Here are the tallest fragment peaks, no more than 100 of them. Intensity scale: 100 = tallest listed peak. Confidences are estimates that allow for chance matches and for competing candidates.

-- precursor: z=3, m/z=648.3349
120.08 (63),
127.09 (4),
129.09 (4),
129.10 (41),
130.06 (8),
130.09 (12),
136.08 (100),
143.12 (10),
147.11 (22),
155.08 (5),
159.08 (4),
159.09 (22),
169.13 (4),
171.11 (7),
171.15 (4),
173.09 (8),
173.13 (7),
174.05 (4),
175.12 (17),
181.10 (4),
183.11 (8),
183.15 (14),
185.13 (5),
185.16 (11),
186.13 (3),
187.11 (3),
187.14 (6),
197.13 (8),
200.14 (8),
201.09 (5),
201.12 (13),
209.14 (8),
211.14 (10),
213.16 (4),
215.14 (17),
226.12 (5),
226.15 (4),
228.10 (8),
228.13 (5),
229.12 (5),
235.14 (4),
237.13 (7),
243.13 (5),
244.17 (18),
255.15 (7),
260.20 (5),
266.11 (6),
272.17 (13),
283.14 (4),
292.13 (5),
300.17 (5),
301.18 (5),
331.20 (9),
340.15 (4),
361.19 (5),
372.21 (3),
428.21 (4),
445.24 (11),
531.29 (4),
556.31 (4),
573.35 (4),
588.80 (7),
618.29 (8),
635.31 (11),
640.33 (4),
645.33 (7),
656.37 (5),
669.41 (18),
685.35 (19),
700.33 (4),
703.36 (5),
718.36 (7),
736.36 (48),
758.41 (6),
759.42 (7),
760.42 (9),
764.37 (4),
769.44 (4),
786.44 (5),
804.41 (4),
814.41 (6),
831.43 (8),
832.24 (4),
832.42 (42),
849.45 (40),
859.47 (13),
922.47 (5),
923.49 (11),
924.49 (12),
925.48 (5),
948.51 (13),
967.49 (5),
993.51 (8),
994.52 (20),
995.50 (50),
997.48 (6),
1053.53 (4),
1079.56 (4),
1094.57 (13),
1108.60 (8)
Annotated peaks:
  120.08 imm F
  129.10 y1-H2O
  130.09 y1-NH3
  136.08 imm Y
  147.11 y1
  159.09 imm W
  183.11 b2-NH3
  185.16 int VI-CO
  187.14 int IT-CO
  197.13 int IT-H2O
  200.14 b2
  201.12 int VE-CO
  213.16 int VI
  215.14 int IT
  226.15 y2-H2O
  228.13 int QV
  229.12 int VE
  244.17 y2
  292.13 int TW(kyn)
  331.20 y3
  428.21 y4-NH3
  445.24 y4
  556.31 b5
  618.29 y5-NH3
  635.31 y5
  685.35 b6
  718.36 y6-H2O
  736.36 y6
  814.41 b7-H2O
  831.43 y7-H2O
  832.42 b7
  849.45 y7
  948.51 y8
  967.49 a8
  995.50 b8
Candidates, best first:
  KAQVEEFYVITW(kyn)NSPK 0.90
PTMs: oxidation to kynurenine on W12 | Chemical formula: C90H135N21O27 | Theoretical neutral mass: 1941.9836 Da | Mass error: -0.4 ppm | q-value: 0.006 | Precursor neutral mass: 1941.983 Da | Residues the ladder does not order: K1-A2, Q3-E5

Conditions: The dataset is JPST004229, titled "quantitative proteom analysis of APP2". The sample analysed here came from Arabidopsis thaliana. The study examines how Rubisco large subunit (RbcL) in Arabidopsis is processed at its N-terminus by chloroplast aminopeptidases (MetAP1C, AMPP2) and the acetyltransferase GNAT7. It asks how disrupting this pathway affects Rubisco assembly, stimulation and stability. This dataset is a quantitative proteome analysis related to AMPP2. Proteins were digested with trypsin. The fragmentation method was HCD, and the measurements were made on Orbitrap Exploris 480.